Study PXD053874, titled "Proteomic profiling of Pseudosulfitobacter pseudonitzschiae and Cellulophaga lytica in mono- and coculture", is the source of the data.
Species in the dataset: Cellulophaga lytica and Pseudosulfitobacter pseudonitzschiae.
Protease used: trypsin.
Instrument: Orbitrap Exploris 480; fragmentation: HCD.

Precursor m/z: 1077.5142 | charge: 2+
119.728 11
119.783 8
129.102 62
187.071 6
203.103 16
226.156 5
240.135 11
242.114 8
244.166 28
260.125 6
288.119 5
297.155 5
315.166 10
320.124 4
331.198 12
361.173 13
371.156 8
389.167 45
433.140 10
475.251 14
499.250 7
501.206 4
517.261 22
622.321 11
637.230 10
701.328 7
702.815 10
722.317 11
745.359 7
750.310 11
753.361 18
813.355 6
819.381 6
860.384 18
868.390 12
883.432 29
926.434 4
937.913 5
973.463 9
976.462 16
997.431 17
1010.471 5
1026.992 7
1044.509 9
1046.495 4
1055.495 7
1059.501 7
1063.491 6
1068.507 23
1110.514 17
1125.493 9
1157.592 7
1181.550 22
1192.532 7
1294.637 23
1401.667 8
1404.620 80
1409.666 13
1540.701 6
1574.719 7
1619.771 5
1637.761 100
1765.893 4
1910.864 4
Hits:
1) TTGEKPMDLALEDMFGSSPK: 99%
Modified residues: none
Calculated monoisotopic mass: 2153.0021 Da
Precursor mass error: +5.5 ppm
Explained intensity: 73%
Cleavages seen: 17 of 19
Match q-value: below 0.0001
Species: Cellulophaga lytica
Neutral mass: 2153.014 Da
Order not shown by the fragments: G16-S17, P19-K20
Assigned peaks: y1-H2O at 129.102, internal GE at 187.071, b2 at 203.103, y2-H2O at 226.156, b3-H2O at 242.114, y2 at 244.166, b3 at 260.125, internal TGE at 288.119, internal GEK-H2O at 297.155, internal GEK at 315.166, y3 at 331.198, a4 at 361.173, b4-H2O at 371.156, b4 at 389.167, y5 at 475.251, b5-H2O at 499.250, b5 at 517.261, y6 at 622.321, b13++ at 701.328, b7 at 745.359, y7 at 753.361, y15++ at 819.381, b8 at 860.384, y8 at 868.390, y16++ at 883.432, b9 at 973.463, y18++ at 976.462, y9 at 997.431, y19++ at 1026.992, b10 at 1044.509, p-H2O++ at 1068.507, y10 at 1110.514, b11 at 1157.592, y11 at 1181.550, y12 at 1294.637, b13 at 1401.667, y13 at 1409.666, y14 at 1540.701, y15 at 1637.761, b18 at 1910.864
Probable co-eluting peptide: MGEDFGIPDEHIRFDDFGG, charge 2, m/z 1077.47; its peaks: b4 at 433.140, b6 at 637.230, b7 at 750.310, y7 at 813.355, y8 at 926.434, y9 at 1063.491, y10 at 1192.532, y12 at 1404.620, y14 at 1574.719